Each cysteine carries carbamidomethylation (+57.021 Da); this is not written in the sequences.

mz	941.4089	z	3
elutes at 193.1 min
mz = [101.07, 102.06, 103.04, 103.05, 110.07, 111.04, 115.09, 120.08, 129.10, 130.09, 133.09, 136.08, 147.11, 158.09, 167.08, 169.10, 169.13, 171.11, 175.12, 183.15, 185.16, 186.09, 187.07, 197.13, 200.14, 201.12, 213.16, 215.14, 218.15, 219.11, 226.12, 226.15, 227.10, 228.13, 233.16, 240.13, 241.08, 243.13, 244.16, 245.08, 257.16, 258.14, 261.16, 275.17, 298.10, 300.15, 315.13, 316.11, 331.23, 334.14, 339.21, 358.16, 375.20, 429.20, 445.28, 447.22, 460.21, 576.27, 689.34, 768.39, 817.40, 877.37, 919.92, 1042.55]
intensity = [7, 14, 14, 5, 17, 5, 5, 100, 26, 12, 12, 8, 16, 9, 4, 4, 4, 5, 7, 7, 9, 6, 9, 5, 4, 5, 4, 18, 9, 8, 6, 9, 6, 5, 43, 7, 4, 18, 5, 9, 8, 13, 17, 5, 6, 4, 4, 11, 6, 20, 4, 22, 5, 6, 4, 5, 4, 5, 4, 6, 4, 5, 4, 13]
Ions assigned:
101.07  imm Q
102.06  imm E
120.08  imm F
129.10  y(1)-H2O
130.09  y(1)-NH3
147.11  y(1)
215.14  a(2)
243.13  b(2)
257.16  y(2)-H2O
258.14  y(2)-NH3
275.17  y(2)
298.10  internal EDA-H2O
316.11  internal EDA
334.14  internal DAF
358.16  b(3)
429.20  b(4)
445.28  y(4)
447.22  internal DAFI
576.27  b(5)
817.40  y(7)
1042.55  y(9)
Candidate peptides:
1) LEDAFIVIS(ph)DS(ph)DGEEPKEENGLQK	90%
Elemental formula: C114H182N28O51P2; Explained intensity: 51%; Bond coverage: 9 of 23; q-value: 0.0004; Organism: Homo sapiens; Residues the ladder does not order: L1-E2, I6-E15, P16-K17, E18-N20, G21-L22

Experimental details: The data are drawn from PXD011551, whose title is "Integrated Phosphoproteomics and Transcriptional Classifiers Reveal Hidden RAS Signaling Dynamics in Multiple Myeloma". Species: Homo sapiens. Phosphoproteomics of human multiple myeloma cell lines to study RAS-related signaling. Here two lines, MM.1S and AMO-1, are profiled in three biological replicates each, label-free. Recorded for this sample: health: multiple myeloma; strain: MM.1S; extract: phosphopeptide enrichment (Fe3+-IMAC). Proteolysis: trypsin. The mass spectrometer used was Q Exactive Plus, with HCD as the fragmentation method.